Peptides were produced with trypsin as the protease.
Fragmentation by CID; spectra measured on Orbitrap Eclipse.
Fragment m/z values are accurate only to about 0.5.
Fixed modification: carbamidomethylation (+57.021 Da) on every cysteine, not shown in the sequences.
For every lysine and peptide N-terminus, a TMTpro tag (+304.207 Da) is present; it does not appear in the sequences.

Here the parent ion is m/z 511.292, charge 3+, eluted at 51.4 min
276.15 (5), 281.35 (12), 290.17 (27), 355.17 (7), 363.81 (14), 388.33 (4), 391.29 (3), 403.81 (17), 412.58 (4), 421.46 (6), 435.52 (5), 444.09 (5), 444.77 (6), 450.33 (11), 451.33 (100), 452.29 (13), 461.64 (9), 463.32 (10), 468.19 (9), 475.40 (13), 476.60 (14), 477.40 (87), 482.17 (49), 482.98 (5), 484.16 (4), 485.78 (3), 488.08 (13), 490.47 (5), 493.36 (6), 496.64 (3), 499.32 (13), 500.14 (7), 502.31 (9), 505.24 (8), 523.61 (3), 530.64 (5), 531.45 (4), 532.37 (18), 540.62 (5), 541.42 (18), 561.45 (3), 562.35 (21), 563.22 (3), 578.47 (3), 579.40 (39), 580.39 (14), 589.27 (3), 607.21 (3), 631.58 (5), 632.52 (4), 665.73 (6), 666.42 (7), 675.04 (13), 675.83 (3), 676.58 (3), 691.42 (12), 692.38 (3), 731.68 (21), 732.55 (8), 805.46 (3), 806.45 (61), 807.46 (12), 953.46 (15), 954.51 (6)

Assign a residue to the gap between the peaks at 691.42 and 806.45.
The separation is 115.03, consistent with aspartate (D) at residue mass 115.03.

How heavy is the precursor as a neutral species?
Using (m/z − 1.00728) × 3, the mass is 1530.854 Da.

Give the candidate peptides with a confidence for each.
- GLSEDFQK	99%

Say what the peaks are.
290.17 is y(2)^2, 363.81 is y(3)^2, 403.81 is b(5)^2, 421.46 is y(4)^2, 451.33 is y(1), 452.29 is y(1) M+1, 475.40 is b(2), 477.40 is b(6)^2, 485.78 is y(5)^2, 532.37 is b(7)-H2O^2, 541.42 is b(7)^2, 562.35 is b(3), 563.22 is b(3) M+1, 579.40 is y(2), 580.39 is y(2) M+1, 691.42 is b(4), 692.38 is b(4) M+1, 806.45 is b(5), 807.46 is b(5) M+1, 953.46 is b(6), 954.51 is b(6) M+1